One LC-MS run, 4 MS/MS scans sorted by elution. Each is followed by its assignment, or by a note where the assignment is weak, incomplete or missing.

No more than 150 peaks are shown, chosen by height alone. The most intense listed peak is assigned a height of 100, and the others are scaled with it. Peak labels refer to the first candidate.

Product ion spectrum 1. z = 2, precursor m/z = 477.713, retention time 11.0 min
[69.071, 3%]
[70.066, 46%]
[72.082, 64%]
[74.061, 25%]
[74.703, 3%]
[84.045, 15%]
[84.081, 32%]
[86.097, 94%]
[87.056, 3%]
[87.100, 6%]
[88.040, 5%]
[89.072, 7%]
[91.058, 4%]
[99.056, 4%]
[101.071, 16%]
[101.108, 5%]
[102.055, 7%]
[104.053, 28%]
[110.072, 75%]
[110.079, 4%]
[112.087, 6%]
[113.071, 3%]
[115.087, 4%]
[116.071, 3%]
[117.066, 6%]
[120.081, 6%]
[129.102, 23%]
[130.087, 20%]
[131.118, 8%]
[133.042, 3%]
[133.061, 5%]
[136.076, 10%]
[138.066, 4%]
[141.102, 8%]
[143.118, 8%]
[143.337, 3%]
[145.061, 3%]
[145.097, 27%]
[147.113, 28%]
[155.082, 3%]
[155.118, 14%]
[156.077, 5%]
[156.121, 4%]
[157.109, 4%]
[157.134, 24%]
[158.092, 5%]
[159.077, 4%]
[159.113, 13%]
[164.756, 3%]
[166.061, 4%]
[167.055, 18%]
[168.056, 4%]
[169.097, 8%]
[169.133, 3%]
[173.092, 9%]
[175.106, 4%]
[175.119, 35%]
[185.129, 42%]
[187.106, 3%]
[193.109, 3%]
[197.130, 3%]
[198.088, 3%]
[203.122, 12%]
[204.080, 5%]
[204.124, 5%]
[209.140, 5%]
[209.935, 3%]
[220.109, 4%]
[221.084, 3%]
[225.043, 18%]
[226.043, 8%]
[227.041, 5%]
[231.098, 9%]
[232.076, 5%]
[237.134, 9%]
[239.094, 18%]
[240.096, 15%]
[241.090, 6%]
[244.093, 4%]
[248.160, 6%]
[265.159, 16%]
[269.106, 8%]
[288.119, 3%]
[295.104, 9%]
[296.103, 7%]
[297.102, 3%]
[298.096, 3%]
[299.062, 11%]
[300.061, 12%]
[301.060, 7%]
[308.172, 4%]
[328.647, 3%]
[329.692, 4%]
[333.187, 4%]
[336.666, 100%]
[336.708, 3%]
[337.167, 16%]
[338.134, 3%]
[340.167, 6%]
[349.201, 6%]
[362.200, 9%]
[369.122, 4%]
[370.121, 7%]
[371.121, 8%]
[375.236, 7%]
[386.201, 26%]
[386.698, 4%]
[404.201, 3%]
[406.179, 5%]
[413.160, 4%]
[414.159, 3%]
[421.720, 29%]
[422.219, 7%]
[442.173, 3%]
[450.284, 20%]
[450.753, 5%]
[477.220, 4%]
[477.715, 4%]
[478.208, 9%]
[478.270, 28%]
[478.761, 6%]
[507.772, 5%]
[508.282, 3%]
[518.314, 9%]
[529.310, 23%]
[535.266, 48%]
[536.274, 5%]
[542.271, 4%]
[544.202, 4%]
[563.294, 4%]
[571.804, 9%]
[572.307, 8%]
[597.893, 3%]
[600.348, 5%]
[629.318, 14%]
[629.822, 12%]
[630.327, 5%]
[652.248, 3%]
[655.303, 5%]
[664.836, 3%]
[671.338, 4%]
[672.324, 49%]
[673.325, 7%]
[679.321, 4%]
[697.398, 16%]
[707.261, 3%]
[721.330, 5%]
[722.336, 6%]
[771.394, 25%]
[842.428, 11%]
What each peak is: {"147.11": "y1", "248.16": "y2", "542.27": "y4", "679.32": "y5", "340.17": "y5++", "145.06": "b2", "413.16": "b4", "544.20": "b5", "707.26": "b6", "129.10": "y1-H2O", "130.09": "y1-NH3", "117.07": "a2", "477.72": "precursor++", "74.06": "immonium T", "84.08": "immonium K-NH3", "101.11": "immonium K", "104.05": "immonium M", "110.07": "immonium H", "136.08": "immonium Y"}
Possible sequences:
  GSMHMYTK (toss-up, 55%)

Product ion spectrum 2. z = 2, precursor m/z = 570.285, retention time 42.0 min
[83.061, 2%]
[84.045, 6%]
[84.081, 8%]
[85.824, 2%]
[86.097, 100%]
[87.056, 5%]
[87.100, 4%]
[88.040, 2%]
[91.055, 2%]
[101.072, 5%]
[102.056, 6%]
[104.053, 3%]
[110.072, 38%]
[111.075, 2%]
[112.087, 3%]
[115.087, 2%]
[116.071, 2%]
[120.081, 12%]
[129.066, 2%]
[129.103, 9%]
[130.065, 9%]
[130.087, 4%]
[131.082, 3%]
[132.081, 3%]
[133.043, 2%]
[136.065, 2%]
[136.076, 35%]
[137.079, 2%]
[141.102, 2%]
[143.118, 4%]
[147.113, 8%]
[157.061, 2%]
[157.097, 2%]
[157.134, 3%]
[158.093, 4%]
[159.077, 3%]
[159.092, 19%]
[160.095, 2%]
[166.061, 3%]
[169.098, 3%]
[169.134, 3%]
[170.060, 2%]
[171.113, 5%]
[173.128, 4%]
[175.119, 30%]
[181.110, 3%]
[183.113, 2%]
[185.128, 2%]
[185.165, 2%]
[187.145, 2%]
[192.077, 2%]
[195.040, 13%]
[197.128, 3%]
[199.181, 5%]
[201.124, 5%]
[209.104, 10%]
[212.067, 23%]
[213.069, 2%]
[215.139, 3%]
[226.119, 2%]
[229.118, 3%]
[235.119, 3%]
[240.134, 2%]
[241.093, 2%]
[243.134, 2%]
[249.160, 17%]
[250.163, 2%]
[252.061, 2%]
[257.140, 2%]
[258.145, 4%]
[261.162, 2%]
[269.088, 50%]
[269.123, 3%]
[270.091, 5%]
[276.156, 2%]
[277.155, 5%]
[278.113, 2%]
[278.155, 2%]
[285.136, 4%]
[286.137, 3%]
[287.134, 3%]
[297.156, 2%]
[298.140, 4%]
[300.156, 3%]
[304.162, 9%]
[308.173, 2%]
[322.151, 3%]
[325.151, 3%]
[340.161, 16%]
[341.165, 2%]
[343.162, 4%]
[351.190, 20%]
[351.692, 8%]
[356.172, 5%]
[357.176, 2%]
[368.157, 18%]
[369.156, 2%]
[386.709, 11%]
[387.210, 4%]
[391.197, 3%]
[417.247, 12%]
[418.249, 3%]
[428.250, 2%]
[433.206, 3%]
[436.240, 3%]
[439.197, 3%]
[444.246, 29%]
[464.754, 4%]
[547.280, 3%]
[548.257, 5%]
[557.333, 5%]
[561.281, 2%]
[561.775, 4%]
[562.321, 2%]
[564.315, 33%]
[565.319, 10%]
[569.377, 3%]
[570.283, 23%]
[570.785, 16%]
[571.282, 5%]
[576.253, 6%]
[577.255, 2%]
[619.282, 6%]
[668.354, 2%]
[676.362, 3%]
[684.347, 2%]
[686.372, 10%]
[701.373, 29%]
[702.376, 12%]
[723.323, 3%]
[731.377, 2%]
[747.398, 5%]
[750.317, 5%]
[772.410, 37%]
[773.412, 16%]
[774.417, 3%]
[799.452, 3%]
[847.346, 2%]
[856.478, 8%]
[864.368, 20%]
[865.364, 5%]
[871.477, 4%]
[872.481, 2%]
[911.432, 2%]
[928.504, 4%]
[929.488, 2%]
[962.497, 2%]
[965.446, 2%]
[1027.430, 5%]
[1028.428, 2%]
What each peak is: {"175.12": "y1", "304.16": "y2", "417.25": "y3", "564.32": "y4", "701.37": "y5", "351.19": "y5++", "772.41": "y6", "386.71": "y6++", "871.48": "y7", "436.24": "y7++", "928.50": "y8", "464.75": "y8++", "212.07": "b2", "269.09": "b3", "368.16": "b4", "439.20": "b5", "576.25": "b6", "723.32": "b7", "965.45": "b9", "158.09": "y1-NH3", "287.13": "y2-NH3", "684.35": "y5-NH3", "195.04": "b2-NH3", "252.06": "b3-NH3", "241.09": "a3", "340.16": "a4", "548.26": "a6", "561.28": "precursor-H2O++", "561.78": "precursor-NH3++", "570.28": "precursor++", "129.10": "int GV-CO", "143.12": "int VA-CO", "157.10": "int GV", "171.11": "int VA", "181.11": "int AH-CO", "209.10": "int AH", "215.14": "int LE-CO", "243.13": "int LE", "257.14": "int HF-CO", "261.16": "int FL", "285.14": "int HF", "308.17": "int VAH", "356.17": "int AHF", "84.05": "immonium E-H2O", "86.10": "immonium L/I", "87.06": "immonium N", "102.06": "immonium E", "110.07": "immonium H", "112.09": "immonium R-NH3", "120.08": "immonium F", "87.10": "immonium L/I isotope", "111.08": "immonium H isotope", "213.07": "b2 isotope", "270.09": "b3 isotope", "341.17": "a4 isotope", "351.69": "y5++ isotope", "357.18": "int AHF isotope", "387.21": "y6++ isotope", "418.25": "y3 isotope", "565.32": "y4 isotope", "570.79": "precursor++ isotope", "571.28": "precursor++ 2nd isotope", "577.26": "b6 isotope", "702.38": "y5 isotope", "773.41": "y6 isotope", "774.42": "y6 2nd isotope", "872.48": "y7 isotope"}
Possible sequences:
  N(-17.03)NGVAHFLER (long shot, 35%)
  NN(-17.03)GVAHFLER (long shot, 35%)
Positional isomers that this scan does not fully resolve.

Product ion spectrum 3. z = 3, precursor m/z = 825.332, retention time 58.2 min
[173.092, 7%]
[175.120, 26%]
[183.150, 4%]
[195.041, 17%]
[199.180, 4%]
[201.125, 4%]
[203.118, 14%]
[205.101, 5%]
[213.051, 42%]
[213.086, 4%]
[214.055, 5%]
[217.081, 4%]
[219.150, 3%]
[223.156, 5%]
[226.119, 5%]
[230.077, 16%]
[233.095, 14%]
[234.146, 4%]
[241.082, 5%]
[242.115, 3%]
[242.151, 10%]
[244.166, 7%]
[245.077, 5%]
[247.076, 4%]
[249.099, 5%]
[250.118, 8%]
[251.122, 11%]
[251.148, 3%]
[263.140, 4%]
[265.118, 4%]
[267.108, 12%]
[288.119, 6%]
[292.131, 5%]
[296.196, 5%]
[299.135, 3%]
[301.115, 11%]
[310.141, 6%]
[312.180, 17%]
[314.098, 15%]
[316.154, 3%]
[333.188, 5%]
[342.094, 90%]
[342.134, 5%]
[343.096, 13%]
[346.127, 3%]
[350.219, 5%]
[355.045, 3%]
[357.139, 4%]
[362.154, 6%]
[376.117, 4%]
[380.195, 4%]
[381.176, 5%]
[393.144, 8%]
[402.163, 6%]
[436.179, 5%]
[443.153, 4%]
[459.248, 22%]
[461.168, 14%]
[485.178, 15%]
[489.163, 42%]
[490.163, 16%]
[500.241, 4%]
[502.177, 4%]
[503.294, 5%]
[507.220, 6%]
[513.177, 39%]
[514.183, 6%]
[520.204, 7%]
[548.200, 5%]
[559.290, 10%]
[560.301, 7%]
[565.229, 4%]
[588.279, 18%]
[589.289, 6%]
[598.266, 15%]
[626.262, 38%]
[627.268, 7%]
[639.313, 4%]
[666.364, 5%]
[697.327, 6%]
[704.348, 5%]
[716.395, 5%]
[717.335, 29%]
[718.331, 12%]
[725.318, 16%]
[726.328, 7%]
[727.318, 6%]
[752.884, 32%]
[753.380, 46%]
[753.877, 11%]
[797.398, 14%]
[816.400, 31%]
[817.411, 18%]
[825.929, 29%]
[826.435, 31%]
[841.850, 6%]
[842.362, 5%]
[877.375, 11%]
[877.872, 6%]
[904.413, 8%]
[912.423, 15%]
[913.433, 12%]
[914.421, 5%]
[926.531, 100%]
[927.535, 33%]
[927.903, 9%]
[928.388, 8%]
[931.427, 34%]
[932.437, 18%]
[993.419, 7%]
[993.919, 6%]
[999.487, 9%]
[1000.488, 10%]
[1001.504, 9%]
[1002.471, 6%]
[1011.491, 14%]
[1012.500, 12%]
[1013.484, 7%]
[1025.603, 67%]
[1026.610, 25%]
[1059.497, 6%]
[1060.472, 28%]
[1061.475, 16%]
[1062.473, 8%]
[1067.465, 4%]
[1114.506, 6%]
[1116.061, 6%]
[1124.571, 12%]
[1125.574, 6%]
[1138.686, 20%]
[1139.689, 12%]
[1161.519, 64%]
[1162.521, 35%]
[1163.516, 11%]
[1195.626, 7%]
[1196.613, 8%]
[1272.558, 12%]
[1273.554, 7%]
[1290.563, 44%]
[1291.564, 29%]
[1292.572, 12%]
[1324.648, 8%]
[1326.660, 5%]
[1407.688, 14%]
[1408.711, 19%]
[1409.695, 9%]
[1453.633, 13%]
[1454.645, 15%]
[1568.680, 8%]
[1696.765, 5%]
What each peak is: {"175.12": "y1", "312.18": "y2", "459.25": "y3", "717.34": "y5", "816.40": "y6", "931.43": "y7", "1060.47": "y8", "1161.52": "y9", "1290.56": "y10", "1453.63": "y11", "727.32": "y11++", "841.85": "y13++", "877.38": "y14++", "927.90": "y15++", "993.42": "y16++", "213.05": "b2", "342.09": "b3", "489.16": "b4", "1272.56": "y10-H2O", "195.04": "b2-H2O", "314.10": "a3", "461.17": "a4", "288.12": "int TAD", "301.12": "int ADN", "346.13": "int TED", "393.14": "int DNY", "402.16": "int TADN", "214.06": "b2 isotope", "343.10": "b3 isotope", "490.16": "b4 isotope", "877.87": "y14++ isotope", "932.44": "y7 isotope", "993.92": "y16++ isotope", "1061.48": "y8 isotope", "1062.47": "y8 2nd isotope", "1162.52": "y9 isotope", "1163.52": "y9 2nd isotope", "1273.55": "y10-H2O isotope", "1291.56": "y10 isotope", "1292.57": "y10 2nd isotope", "1454.65": "y11 isotope"}
Possible sequences:
  DN(-17.03)EFMTADNYETEDVEEFHR (likely, 70%)

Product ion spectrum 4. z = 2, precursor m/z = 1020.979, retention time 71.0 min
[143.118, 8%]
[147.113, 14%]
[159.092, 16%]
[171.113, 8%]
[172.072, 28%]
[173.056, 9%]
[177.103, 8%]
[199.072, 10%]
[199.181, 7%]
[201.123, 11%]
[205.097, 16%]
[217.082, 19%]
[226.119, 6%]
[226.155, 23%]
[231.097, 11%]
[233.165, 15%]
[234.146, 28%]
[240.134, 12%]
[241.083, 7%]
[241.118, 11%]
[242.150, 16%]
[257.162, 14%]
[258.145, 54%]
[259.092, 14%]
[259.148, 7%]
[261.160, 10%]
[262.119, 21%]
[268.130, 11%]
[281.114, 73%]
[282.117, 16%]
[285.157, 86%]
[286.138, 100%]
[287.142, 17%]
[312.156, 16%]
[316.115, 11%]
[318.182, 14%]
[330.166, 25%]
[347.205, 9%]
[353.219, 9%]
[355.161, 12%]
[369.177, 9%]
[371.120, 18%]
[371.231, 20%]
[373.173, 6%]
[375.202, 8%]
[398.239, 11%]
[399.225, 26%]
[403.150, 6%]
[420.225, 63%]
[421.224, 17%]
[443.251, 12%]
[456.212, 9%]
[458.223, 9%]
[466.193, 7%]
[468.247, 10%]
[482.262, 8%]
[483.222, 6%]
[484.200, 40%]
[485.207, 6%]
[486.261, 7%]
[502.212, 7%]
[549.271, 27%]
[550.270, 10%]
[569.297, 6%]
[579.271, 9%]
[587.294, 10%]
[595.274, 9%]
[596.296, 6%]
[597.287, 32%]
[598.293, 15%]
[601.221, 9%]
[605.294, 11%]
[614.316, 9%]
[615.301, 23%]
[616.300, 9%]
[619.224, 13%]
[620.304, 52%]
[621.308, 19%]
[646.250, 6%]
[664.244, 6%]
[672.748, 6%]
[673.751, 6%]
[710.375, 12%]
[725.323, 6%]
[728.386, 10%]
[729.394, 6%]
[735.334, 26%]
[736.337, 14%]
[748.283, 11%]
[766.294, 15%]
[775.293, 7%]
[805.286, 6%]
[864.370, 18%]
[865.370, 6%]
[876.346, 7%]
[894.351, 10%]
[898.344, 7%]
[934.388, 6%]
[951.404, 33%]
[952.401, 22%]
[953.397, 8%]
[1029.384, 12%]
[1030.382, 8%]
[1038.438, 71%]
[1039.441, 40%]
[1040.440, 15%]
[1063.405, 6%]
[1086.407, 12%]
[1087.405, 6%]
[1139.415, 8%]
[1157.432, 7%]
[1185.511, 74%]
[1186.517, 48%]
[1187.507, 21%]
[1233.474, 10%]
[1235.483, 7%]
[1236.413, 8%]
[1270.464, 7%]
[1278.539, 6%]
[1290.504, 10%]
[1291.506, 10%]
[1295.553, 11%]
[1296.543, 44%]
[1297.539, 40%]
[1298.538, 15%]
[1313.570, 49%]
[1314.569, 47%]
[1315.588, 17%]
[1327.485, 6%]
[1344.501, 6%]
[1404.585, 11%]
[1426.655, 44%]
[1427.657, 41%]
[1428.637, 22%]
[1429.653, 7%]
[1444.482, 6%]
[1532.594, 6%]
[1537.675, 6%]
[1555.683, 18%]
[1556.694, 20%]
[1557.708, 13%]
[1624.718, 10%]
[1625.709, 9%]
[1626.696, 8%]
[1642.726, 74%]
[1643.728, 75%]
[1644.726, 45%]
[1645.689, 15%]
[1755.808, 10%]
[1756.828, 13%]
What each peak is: {"147.11": "y1", "234.15": "y2", "420.23": "y3", "549.27": "y4", "620.30": "y5", "735.33": "y6", "864.37": "y7", "951.40": "y8", "1038.44": "y9", "1185.51": "y10", "1313.57": "y11", "1426.66": "y12", "1555.68": "y13", "1642.73": "y14", "1755.81": "y15", "173.06": "b2", "286.14": "b3", "399.23": "b4", "486.26": "b5", "615.30": "b6", "728.39": "b7", "934.39": "y8-NH3", "1295.55": "y11-H2O", "1296.54": "y11-NH3", "1537.68": "y13-H2O", "1624.72": "y14-H2O", "268.13": "b3-H2O", "468.25": "b5-H2O", "597.29": "b6-H2O", "710.38": "b7-H2O", "258.15": "a3", "371.23": "a4", "143.12": "int GL-CO", "171.11": "int GL", "199.07": "int SE-H2O", "201.12": "int IS", "217.08": "int SE", "242.15": "int IQ", "312.16": "int ISE-H2O", "316.12": "int EDA", "330.17": "int ISE", "403.15": "int SEDA", "443.25": "int LISE", "458.22": "int SEIQ", "159.09": "immonium W", "259.15": "a3 isotope", "287.14": "b3 isotope", "550.27": "y4 isotope", "598.29": "b6-H2O isotope", "616.30": "b6 isotope", "621.31": "y5 isotope", "729.39": "b7 isotope", "736.34": "y6 isotope", "865.37": "y7 isotope", "952.40": "y8 isotope", "953.40": "y8 2nd isotope", "1039.44": "y9 isotope", "1040.44": "y9 2nd isotope", "1186.52": "y10 isotope", "1297.54": "y11-NH3 isotope", "1298.54": "y11-NH3 2nd isotope", "1314.57": "y11 isotope", "1427.66": "y12 isotope", "1556.69": "y13 isotope", "1557.71": "y13 2nd isotope", "1625.71": "y14-H2O isotope", "1643.73": "y14 isotope", "1644.73": "y14 2nd isotope"}
Possible sequences:
  N(+0.98)GLISEIQFSSEDAEWSK (very likely, 95%)
Elemental formula: C89H133N21O34
Intensity explained: 63%
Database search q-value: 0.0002

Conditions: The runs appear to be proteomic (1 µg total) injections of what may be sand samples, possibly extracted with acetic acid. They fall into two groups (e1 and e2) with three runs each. Proteolytic enzyme: trypsin. The peptide ions were fragmented by HCD.